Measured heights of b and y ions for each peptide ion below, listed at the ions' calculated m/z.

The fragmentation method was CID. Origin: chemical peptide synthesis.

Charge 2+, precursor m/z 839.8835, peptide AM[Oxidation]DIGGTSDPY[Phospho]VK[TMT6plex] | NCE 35
```
(334.107, 70) "b3+"
(376.276, 180) "y1+"
(447.191, 90) "b4+"
(475.344, 50) "y2+"
(504.212, 40) "b5+"
(559.770, 20) "y7++"
(561.234, 40) "b6+"
(588.281, 20) "y8++"
(616.792, 50) "y9++"
(662.281, 70) "b7+"
(673.334, 90) "y10++"
(718.374, 50) "y3+"
(730.847, 80) "y11++"
(749.313, 70) "b8+"
(804.365, 70) "y12++"
(815.427, 999) "y4+"
(864.340, 290) "b9+"
(930.453, 210) "y5+"
(961.393, 40) "b10+"
(1017.486, 170) "y6+"
(1118.533, 70) "y7+"
(1175.555, 90) "y8+"
(1204.423, 20) "b11+"
(1232.576, 240) "y9+"
(1303.491, 80) "b12+"
(1345.660, 20) "y10+"
(1460.687, 10) "y11+"
```

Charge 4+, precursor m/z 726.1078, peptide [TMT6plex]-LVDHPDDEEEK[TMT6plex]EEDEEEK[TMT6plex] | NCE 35
```
(376.276, 40) "y1+"
(453.748, 40) "b6++"
(505.318, 30) "y2+"
(511.261, 20) "b7++"
(557.350, 60) "b3+"
(575.783, 20) "b8++"
(589.305, 30) "b11+++"
(627.639, 20) "y11+++"
(632.319, 20) "b12+++"
(634.361, 30) "y3+"
(640.304, 30) "b9++"
(665.981, 40) "y12+++"
(675.334, 40) "b13+++"
(694.409, 200) "b4+"
(704.825, 999) "b10++"
(713.676, 40) "b14+++"
(736.674, 50) "y14+++"
(747.390, 20) "y8++"
(756.690, 30) "b15+++"
(763.404, 40) "y4+"
(782.360, 20) "y15+++"
(799.704, 30) "b16+++"
(811.912, 30) "y9++"
(842.718, 30) "b17+++"
(876.433, 40) "y10++"
(878.430, 30) "y5+"
(883.454, 20) "b11++"
(940.954, 40) "y11++"
(998.468, 40) "y12++"
(1007.473, 10) "y6+"
(1012.497, 10) "b13++"
(1055.981, 20) "y13++"
(1104.508, 40) "y14++"
```

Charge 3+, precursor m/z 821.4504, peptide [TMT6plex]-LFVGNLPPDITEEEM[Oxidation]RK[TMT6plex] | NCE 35
```
(343.254, 399) "b1+"
(376.276, 599) "y1+"
(490.323, 399) "b2+"
(589.391, 399) "b3+"
(640.840, 999) "y8++"
(698.353, 200) "y9++"
(760.456, 599) "b5+"
(795.406, 799) "y11++"
(808.455, 200) "y4+"
(873.540, 999) "b6+"
(937.497, 799) "y5+"
(987.014, 399) "y15++"
(1044.038, 200) "b16++"
(1060.548, 599) "y16++"
(1182.672, 399) "b9+"
```

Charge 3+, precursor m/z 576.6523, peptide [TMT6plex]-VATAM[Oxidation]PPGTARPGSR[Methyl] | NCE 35
```
(189.135, 160) "y1+"
(215.624, 10) "y4++"
(276.167, 10) "y2+"
(293.675, 30) "y5++"
(329.239, 619) "b1+"
(333.188, 30) "y3+"
(379.717, 40) "y7++"
(400.276, 320) "b2+"
(408.228, 30) "y8++"
(430.241, 589) "y4+"
(456.754, 150) "y9++"
(501.323, 370) "b3+"
(505.281, 849) "y10++"
(572.361, 10) "b4+"
(578.798, 30) "y11++"
(586.342, 30) "y5+"
(614.317, 110) "y12++"
(649.858, 230) "b11++"
(657.379, 120) "y6+"
(664.841, 230) "y13++"
(698.384, 60) "b12++"
(700.359, 959) "y14++"
(719.396, 999) "b5+"
(726.895, 30) "b13++"
(758.427, 50) "y7+"
(770.411, 480) "b14++"
(815.448, 30) "y8+"
(816.449, 20) "b6+"
(912.501, 80) "y9+"
(913.501, 30) "b7+"
(970.523, 30) "b8+"
(1009.554, 70) "y10+"
(1071.571, 10) "b9+"
(1142.608, 20) "b10+"
```

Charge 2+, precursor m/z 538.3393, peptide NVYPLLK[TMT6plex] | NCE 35
```
(214.119, 90) "b2+"
(350.252, 120) "y4++"
(376.276, 160) "y1+"
(377.182, 539) "b3+"
(431.784, 629) "y5++"
(474.235, 30) "b4+"
(481.318, 50) "y6++"
(489.360, 80) "y2+"
(587.319, 40) "b5+"
(602.444, 30) "y3+"
(699.497, 999) "y4+"
(700.403, 400) "b6+"
(862.560, 180) "y5+"
```